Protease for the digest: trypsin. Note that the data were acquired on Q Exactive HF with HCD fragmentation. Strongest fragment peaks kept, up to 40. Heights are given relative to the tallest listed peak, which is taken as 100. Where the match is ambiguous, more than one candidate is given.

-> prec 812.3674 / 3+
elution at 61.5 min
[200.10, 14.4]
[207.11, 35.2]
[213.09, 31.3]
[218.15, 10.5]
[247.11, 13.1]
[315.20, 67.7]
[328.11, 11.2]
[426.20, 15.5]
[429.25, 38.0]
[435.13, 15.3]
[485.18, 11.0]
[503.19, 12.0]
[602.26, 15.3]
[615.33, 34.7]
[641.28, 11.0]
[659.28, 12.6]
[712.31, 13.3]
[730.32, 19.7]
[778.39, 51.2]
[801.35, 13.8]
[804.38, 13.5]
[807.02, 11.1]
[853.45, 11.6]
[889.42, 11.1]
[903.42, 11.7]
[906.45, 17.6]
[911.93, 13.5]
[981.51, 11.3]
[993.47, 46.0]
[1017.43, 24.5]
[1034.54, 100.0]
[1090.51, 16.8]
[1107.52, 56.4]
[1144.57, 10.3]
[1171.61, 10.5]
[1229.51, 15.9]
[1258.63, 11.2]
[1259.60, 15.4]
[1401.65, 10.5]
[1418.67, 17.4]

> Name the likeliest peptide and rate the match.
AAGMGDVGAATDPDVNSQYWNPAK
ID confidence: 0.99

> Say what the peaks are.
218.15 y2 | 315.20 y3 | 429.25 y4 | 615.33 y5 | 778.39 y6 | 906.45 y7 | 993.47 y8 | 1107.52 y9 | 1418.67 y12 | 200.10 b3 | 503.19 b6 | 602.26 b7 | 659.28 b8 | 730.32 b9 | 801.35 b10 | 1017.43 b12 | 1229.51 b14 | 889.42 y7-NH3 | 1401.65 y12-NH3 | 485.18 b6-H2O | 641.28 b8-H2O | 712.31 b9-H2O | 213.09 int DP | 328.11 int DPD | 426.20 int PDVN

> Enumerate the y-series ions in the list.
y2, y3, y4, y5, y6, y7, y8, y9 and y12.

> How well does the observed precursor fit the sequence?
Taking 812.3693 as the calculated m/z, the error equals -2.3 ppm.